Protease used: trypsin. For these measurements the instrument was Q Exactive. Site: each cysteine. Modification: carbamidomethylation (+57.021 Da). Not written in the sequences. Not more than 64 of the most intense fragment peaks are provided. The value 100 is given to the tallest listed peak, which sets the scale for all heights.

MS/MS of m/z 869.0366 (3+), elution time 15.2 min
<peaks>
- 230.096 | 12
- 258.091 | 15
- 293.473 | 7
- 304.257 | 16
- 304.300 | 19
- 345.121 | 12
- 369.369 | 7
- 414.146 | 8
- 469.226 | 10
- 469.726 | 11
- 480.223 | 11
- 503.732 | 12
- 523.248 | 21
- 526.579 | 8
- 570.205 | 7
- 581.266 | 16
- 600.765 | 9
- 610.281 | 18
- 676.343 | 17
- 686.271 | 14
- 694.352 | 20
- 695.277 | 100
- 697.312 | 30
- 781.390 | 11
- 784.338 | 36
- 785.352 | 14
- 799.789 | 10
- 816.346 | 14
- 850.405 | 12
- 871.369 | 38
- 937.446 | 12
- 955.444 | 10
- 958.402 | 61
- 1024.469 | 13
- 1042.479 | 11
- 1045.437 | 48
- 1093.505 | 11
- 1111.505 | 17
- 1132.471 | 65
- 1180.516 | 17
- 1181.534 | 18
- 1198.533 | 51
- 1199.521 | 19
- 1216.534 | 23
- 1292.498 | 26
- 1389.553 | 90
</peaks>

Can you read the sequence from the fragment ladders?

The precursor is at m/z 869.0366, its charge is 3+, and its neutral mass is 2604.088 Da.

Beginning at water plus a proton (19.018), read the y ions from the C-terminus:
y(n) 523.248: +504.230 = an open gap
y(n) 610.281: +87.033 = S
y(n) 697.312: +87.031 = S
y(n) 784.338: +87.026 = S
y(n) 871.369: +87.031 = S
y(n) 958.402: +87.033 = S
y(n) 1045.437: +87.035 = S
y(n) 1132.471: +87.034 = S
y(n) 1292.498: +160.027 = C(+57.02)
y(n) 1389.553: +97.055 = P
Final y -> MH+: 1215.54 = an open gap

Reading the b ions from the N-terminus, with a proton (1.007) as the start:
b(n) 480.223: +479.216 = an open gap
b(n) 581.266: +101.043 = T
b(n) 694.352: +113.086 = L/I
b(n) 781.390: +87.038 = S
b(n) 955.444: +174.054 = perhaps S + S
b(n) 1042.479: +87.035 = S
b(n) 1216.534: +174.055 = perhaps S + S

From these steps alone: <479.216>TLS<174.054>S<174.055>PCSSSSSSS<504.230>. L = Leu or Ile.

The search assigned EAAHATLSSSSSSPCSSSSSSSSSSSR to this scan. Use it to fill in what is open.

479.216 Da is EAAHA, whose residues add up to 479.213.
174.054 Da is SS, whose residues add up to 174.064.
174.055 Da is SS, whose residues add up to 174.064.
504.230 Da is SSSSR, whose residues add up to 504.229.
Whole peptide: calculated 2604.084 Da, measured 2604.088.

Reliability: confident
Ion assignments: y5 523.248, y6 610.281, y7 697.312, y8 784.338, y9 871.369, y10 958.402, y11 1045.437, y12 1132.471, y13 1292.498, y14 1389.553, y14^2 695.277, b5 480.223, b6 581.266, b7 694.352, b8 781.390, b10 955.444, b11 1042.479, b13 1216.534, y14-18^2 686.271, b7-18 676.343, b9-18 850.405, b10-18 937.446, b10-18^2 469.226, b11-18 1024.469, b12-18 1111.505, b13-18 1198.533, int PC-28 230.096, int PC 258.091, int SPC 345.121, b10-18^2+i 469.726